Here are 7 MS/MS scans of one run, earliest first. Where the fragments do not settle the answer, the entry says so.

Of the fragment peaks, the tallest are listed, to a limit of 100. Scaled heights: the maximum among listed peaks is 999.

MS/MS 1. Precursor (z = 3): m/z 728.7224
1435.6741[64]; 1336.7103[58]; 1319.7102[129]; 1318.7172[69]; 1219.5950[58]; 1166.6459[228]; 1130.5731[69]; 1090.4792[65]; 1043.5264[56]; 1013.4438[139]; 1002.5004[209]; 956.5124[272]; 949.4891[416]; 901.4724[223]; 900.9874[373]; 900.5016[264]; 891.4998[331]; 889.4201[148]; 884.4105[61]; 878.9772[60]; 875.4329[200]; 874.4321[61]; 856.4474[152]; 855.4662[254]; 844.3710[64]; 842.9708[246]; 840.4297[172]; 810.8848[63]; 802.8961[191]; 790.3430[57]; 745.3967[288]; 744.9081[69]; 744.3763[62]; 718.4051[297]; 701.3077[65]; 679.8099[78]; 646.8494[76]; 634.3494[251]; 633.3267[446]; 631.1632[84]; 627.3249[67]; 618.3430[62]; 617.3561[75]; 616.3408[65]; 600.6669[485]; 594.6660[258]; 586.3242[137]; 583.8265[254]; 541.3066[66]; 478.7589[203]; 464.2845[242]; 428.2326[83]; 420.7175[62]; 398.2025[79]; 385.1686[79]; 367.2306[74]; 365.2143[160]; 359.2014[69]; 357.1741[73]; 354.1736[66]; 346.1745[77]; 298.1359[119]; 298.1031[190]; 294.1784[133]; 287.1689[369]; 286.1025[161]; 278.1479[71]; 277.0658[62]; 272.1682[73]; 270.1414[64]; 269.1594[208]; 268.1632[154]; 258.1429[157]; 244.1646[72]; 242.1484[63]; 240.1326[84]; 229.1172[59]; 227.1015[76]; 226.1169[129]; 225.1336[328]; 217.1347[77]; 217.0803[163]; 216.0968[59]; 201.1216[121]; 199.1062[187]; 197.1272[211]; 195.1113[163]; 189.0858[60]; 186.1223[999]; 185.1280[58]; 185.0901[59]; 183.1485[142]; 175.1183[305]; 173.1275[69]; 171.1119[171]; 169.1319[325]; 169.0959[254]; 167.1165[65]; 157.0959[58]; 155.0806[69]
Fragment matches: y6 = 617.3561, y7 = 718.4051, y8 = 855.4662, y8^2+ = 428.2326, y9 = 956.5124, y9^2+ = 478.7589, y11 = 1166.6459, y11^2+ = 583.8265, y15^2+ = 802.8961, y18^2+ = 949.4891, y18^3+ = 633.3267, b2 = 186.1223, b3 = 287.1689, y4-NH3^2+ = 201.1216, y12-H3PO4^2+ = 618.3430, y13-H3PO4 = 1336.7103, y18-H3PO4^2+ = 900.5016, b2-NH3 = 169.0959, b3-H2O = 269.1594, b3-NH3 = 270.1414, b7-NH3 = 634.3494, b17-NH3^2+ = 875.4329, int(PVA) = 268.1632, int(PPV) = 294.1784, int(PPVA) = 365.2143, int(PVAV) = 367.2306, int(PPVAV) = 464.2845
Sequence: GKTPPVAVTS(ph)PITHTAQSALK
Confidence: 0.95
Other possibilities: nothing close
Bonds covered: 8 of 20

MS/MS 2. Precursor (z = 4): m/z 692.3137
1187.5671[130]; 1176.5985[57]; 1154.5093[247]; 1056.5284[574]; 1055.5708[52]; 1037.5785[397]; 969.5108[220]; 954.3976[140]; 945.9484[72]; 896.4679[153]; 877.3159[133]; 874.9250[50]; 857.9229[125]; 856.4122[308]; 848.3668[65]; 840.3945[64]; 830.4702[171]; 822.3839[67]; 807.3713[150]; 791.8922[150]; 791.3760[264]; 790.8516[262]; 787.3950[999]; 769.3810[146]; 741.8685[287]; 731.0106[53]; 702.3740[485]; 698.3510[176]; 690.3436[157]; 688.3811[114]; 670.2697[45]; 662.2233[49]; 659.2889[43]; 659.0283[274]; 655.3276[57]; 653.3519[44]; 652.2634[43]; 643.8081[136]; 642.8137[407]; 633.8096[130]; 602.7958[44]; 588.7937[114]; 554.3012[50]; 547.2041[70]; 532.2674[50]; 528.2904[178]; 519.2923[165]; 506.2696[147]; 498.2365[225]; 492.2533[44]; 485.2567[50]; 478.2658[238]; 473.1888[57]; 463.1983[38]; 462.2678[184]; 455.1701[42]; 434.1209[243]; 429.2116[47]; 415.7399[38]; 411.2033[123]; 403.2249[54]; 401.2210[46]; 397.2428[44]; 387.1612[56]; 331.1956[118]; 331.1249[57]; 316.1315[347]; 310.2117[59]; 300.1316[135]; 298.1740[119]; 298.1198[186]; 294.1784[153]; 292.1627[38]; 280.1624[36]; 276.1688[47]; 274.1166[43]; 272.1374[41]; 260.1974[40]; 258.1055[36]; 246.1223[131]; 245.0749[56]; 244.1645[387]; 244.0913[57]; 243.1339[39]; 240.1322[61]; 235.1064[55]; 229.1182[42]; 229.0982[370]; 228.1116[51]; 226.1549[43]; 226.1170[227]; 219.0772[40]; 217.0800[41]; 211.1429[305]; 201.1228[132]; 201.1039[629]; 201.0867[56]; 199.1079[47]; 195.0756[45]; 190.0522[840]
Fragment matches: y2 = 294.1784, y4 = 462.2678, y9 = 1037.5785, y9^2+ = 519.2923, y10^2+ = 602.7958, y14^2+ = 790.8516, y15^2+ = 840.3945, b1 = 190.0522, b3 = 434.1209, b4 = 547.2041, b5 = 662.2233, b7 = 877.3159, y2-H2O = 276.1688, y10-NH3 = 1187.5671, y13-H3PO4^2+ = 698.3510, y14-H3PO4^2+ = 741.8685, y17-H3PO4^2+ = 896.4679, int(SPL-H2O) = 280.1624, int(SPL) = 298.1740, int(PLV) = 310.2117, int(DQS) = 331.1249, int(SPLV) = 397.2428
Sequence: (ac)-M(ox)EDLDQSPLVSSSDS(ph)PPRPQPAFK
Confidence: 0.85
Other possibilities: (ac)-M(ox)EDLDQSPLVSSS(ph)DSPPRPQPAFK 0.05; (ac)-M(ox)EDLDQSPLVSS(ph)SDSPPRPQPAFK 0.05
Bonds covered: 11 of 23
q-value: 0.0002

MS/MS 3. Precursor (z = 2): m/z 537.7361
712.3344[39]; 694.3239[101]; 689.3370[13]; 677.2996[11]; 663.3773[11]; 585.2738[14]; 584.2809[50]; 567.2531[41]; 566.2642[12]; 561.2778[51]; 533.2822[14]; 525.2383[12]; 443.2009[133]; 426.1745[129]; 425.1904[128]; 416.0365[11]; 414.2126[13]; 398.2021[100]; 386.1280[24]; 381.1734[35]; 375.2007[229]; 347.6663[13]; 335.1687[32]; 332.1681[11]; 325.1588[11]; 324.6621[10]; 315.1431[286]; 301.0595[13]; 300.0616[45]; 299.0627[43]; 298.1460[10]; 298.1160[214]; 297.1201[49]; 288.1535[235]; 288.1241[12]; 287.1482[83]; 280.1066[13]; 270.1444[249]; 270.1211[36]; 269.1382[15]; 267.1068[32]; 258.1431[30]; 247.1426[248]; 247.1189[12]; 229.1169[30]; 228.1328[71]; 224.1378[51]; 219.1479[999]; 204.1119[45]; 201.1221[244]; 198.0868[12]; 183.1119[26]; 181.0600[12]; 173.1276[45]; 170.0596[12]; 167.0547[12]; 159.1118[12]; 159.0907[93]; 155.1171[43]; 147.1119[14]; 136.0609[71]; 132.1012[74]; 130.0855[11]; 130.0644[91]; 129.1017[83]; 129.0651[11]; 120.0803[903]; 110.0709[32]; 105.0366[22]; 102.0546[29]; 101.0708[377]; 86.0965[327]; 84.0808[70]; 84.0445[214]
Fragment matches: y1 = 132.1012, y3 = 386.1280, b2 = 247.1426, b3 = 375.2007, b4 = 561.2778, b5 = 689.3370, y2-H3PO4 = 201.1221, y3-H3PO4 = 288.1535, a2 = 219.1479, a4 = 533.2822, int(VQ) = 228.1328, int(QW-CO) = 287.1482, int(QW) = 315.1431, int(VQW) = 414.2126, int(QWQ) = 443.2009, Imm-Q-NH3 = 84.0445, Imm-L/I = 86.0965, Imm-Q = 101.0708, Imm-F = 120.0803, Imm-W = 159.0907
Sequence: FVQWQSS(ph)I
Confidence: 0.55
Other possibilities: FVQWQS(ph)SI 0.45

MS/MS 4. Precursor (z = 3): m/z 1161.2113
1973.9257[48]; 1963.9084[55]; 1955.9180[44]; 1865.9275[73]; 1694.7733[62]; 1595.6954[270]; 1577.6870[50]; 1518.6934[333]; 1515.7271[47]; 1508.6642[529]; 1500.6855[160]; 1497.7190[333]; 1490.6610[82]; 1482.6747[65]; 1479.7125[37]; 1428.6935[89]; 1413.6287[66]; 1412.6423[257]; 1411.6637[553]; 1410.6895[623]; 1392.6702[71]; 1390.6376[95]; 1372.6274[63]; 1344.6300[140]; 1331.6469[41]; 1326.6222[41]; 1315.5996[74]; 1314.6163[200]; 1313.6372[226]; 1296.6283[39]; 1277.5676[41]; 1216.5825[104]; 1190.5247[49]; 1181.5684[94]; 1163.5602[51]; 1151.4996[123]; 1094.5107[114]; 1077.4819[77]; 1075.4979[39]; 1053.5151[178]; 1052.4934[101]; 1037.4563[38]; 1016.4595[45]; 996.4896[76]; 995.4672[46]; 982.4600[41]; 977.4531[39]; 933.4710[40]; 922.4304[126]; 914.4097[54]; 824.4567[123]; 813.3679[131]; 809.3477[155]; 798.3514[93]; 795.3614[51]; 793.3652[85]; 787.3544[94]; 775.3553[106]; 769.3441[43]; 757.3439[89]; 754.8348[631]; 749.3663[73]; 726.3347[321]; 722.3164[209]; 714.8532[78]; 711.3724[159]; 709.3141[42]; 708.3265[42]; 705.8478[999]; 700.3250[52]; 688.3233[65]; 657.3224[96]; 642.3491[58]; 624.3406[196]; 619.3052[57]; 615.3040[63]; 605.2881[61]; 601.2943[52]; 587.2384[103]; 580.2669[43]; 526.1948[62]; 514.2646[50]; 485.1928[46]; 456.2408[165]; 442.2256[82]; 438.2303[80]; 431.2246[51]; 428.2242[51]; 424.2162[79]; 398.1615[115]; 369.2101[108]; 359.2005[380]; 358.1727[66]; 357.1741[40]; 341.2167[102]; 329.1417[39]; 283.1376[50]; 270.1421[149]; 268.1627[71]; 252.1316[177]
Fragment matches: y3 = 359.2005, y4 = 526.1948, y6 = 722.3164, y7 = 809.3477, y8 = 922.4304, y9 = 1037.4563, y11 = 1151.4996, y14 = 1508.6642, y14^2+ = 754.8348, y15 = 1595.6954, y15^2+ = 798.3514, y16 = 1694.7733, y19 = 1963.9084, y19^2+ = 982.4600, b4 = 329.1417, b5 = 442.2256, b6 = 605.2881, b8 = 793.3652, b11 = 1075.4979, b12 = 1190.5247, b14 = 1390.6376, b15 = 1518.6934, b20 = 1973.9257, y4-H3PO4 = 428.2242, y6-H3PO4 = 624.3406, y7-H3PO4 = 711.3724, y8-H3PO4 = 824.4567, y11-H3PO4 = 1053.5151, y12-H3PO4 = 1216.5825, y13-H3PO4 = 1313.6372, y13-H3PO4^2+ = 657.3224, y14-H3PO4 = 1410.6895, y14-H2O = 1490.6610, y14-H3PO4^2+ = 705.8478, y15-H3PO4 = 1497.7190, y15-H2O = 1577.6870, y15-H3PO4^2+ = 749.3663, y19-H3PO4 = 1865.9275, y19-H3PO4^2+ = 933.4710, y21-NH3^2+ = 1094.5107, b5-H2O = 424.2162, b7-H2O = 688.3233, b8-H2O = 775.3553, b14-H2O = 1372.6274, b15-H2O = 1500.6855, b20-H2O = 1955.9180, int(PTA-H2O) = 252.1316, int(PGL) = 268.1627, int(PTA) = 270.1421, int(PGQ) = 283.1376, int(PPY) = 358.1727, int(PTAV) = 369.2101, int(PGQD) = 398.1615, int(PGLY) = 431.2246, int(PTAVS) = 456.2408, int(PGQDS) = 485.1928, int(PPYGGD) = 587.2384, int(PGLYTS) = 619.3052
Sequence: SSPGLYTSPGQDSLQPTAVSPPYGGDISPVS(ph)PSR
Confidence: 0.99
Other possibilities: nothing close
Bonds covered: 18 of 33

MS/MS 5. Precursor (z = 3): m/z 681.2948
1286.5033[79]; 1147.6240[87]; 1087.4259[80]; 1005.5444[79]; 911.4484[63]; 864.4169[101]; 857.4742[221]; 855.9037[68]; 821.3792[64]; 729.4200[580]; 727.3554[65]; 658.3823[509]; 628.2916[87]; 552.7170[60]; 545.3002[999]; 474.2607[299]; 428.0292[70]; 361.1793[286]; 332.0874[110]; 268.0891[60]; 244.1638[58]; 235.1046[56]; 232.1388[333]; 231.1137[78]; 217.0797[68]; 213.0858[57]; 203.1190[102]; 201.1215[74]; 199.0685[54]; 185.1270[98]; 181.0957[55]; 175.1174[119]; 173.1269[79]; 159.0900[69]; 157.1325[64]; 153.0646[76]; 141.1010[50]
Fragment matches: y1 = 175.1174, y2 = 232.1388, y3 = 361.1793, y3^2+ = 181.0957, y4 = 474.2607, y5 = 545.3002, y6 = 658.3823, y7 = 729.4200, y8 = 857.4742, y15^2+ = 864.4169, y15-NH3^2+ = 855.9037, b3-H3PO4 = 332.0874, b11-H3PO4 = 1286.5033, int(AL-CO) = 157.1325, int(AL) = 185.1270
Sequence: S(ph)M(ox)DELNHDFQALALEGR
Confidence: 0.99
Other possibilities: nothing close
Bonds covered: 9 of 16
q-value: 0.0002

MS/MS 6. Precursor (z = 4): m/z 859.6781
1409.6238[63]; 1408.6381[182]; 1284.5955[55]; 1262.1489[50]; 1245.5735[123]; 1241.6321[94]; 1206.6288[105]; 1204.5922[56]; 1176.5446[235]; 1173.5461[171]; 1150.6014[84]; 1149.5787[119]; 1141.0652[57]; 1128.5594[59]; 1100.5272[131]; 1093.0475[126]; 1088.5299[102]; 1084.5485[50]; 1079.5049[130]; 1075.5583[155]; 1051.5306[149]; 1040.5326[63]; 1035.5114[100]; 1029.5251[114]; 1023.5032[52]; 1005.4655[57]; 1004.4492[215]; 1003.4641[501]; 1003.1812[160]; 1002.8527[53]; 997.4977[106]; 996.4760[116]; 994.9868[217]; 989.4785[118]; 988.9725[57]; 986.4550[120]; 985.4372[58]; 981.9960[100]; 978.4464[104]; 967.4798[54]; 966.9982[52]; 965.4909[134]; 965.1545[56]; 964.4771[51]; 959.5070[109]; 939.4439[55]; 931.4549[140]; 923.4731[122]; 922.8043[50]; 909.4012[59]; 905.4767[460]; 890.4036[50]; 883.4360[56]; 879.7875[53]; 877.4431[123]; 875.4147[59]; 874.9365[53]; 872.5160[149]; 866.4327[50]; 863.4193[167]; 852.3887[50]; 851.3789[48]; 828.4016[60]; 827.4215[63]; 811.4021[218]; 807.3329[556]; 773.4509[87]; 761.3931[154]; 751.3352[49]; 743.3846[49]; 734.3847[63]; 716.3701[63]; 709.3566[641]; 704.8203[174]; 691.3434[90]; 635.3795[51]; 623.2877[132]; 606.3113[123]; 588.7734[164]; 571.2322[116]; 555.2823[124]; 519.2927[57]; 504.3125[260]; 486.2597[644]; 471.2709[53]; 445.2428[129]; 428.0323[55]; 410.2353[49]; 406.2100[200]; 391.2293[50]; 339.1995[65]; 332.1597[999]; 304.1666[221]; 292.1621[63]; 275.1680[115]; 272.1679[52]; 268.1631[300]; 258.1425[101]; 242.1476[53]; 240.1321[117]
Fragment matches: y2 = 275.1680, y5 = 486.2597, y8 = 807.3329, y10 = 1003.4641, y12 = 1173.5461, y22^2+ = 1088.5299, b3 = 332.1597, b4 = 445.2428, b30^3+ = 1035.5114, y2-NH3 = 258.1425, y6-H3PO4 = 555.2823, y8-H3PO4 = 709.3566, y10-H3PO4 = 905.4767, y10-H2O = 985.4372, y12-H3PO4 = 1075.5583, y13-NH3 = 1284.5955, y18-H3PO4^2+ = 883.4360, y22-H2O^2+ = 1079.5049, b3-CH4SO = 268.1631, b9-H2O = 989.4785, a3 = 304.1666, int(AAP) = 240.1321, int(LQ) = 242.1476, int(PLGA) = 339.1995, int(PLGAA) = 410.2353
Sequence: M(ox)ALLQEFASRPLGAAPQAEHQGLPVPGS(ph)PGGQK
Confidence: 0.90
Other possibilities: nothing close
Bonds covered: 9 of 32
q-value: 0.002

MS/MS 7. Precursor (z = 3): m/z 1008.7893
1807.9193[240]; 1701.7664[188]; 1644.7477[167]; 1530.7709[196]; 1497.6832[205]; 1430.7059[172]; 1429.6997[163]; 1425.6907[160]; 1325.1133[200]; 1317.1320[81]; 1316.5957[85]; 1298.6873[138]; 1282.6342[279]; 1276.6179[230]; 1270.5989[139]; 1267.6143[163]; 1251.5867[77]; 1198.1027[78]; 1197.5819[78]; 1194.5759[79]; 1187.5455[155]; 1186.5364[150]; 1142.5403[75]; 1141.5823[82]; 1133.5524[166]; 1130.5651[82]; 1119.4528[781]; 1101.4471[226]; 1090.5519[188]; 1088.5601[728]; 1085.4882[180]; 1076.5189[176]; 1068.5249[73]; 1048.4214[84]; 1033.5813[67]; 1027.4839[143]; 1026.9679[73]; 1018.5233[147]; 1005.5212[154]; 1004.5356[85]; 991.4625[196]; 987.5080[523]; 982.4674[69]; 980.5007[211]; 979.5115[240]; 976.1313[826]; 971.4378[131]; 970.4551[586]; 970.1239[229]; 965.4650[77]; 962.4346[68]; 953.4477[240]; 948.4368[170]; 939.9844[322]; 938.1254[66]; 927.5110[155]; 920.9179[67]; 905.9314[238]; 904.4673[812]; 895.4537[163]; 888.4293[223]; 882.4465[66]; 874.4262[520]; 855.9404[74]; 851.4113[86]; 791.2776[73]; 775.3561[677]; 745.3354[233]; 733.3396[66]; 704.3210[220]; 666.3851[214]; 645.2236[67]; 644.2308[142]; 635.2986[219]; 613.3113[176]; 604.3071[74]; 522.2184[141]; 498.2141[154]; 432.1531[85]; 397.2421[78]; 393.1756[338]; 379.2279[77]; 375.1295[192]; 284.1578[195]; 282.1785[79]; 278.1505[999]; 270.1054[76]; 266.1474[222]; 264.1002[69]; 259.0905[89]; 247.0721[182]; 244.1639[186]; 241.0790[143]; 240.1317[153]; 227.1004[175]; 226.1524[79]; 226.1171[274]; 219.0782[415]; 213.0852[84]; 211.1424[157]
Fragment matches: y2 = 278.1505, y3 = 393.1756, y4 = 522.2184, y5 = 635.2986, y9 = 1085.4882, y10 = 1186.5364, y17^2+ = 953.4477, b2 = 247.0721, b3 = 375.1295, b4 = 432.1531, b7 = 791.2776, b9 = 1048.4214, b10 = 1119.4528, b14 = 1497.6832, b15 = 1644.7477, b16 = 1701.7664, b18^2+ = 970.4551, b19^2+ = 1026.9679, b20^2+ = 1076.5189, b24^2+ = 1316.5957, y6-H3PO4 = 704.3210, y7-H3PO4 = 775.3561, y8-H3PO4 = 874.4262, y9-H3PO4 = 987.5080, y10-H3PO4 = 1088.5601, y11-H3PO4^2+ = 613.3113, y12-H3PO4 = 1282.6342, y13-H3PO4 = 1429.6997, y16-H3PO4^2+ = 855.9404, y17-H3PO4 = 1807.9193, y17-H3PO4^2+ = 904.4673, y18-H3PO4^2+ = 939.9844, y22-H3PO4^2+ = 1197.5819, y24-H3PO4^2+ = 1276.6179, b6-H2O = 644.2308, b6-NH3 = 645.2236, b10-H2O = 1101.4471, b24-H3PO4^2+ = 1267.6143, b25-H3PO4^2+ = 1325.1133, a2 = 219.0782, p-H3PO4^3+ = 976.1313, int(EE-H2O) = 241.0790, int(EE) = 259.0905, int(APP) = 266.1474, int(PAL) = 282.1785, int(PPAL) = 379.2279, y10 isotope = 1187.5455, y13-H3PO4 isotope = 1430.7059
Sequence: DMQGTEEEKAPPALFGHTLVAS(ph)LEDMK
Confidence: 0.90
Other possibilities: nothing close
Bonds covered: 17 of 26
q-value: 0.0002

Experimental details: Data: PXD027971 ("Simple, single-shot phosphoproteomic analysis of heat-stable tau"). Organisms in this study: Macaca mulatta and Rattus norvegicus. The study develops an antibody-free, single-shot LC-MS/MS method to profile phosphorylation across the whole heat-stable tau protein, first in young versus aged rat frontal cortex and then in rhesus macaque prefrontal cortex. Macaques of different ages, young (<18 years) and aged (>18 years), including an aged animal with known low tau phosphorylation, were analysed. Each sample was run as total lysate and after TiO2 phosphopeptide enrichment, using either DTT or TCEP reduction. Experimental condition: material: dorsolateral prefrontal cortex; time: 25.3 years of age; age group: aged; extract: heat-stable fraction, TiO2 phosphopeptide enrichment. Digest: trypsin. MS used: Q Exactive.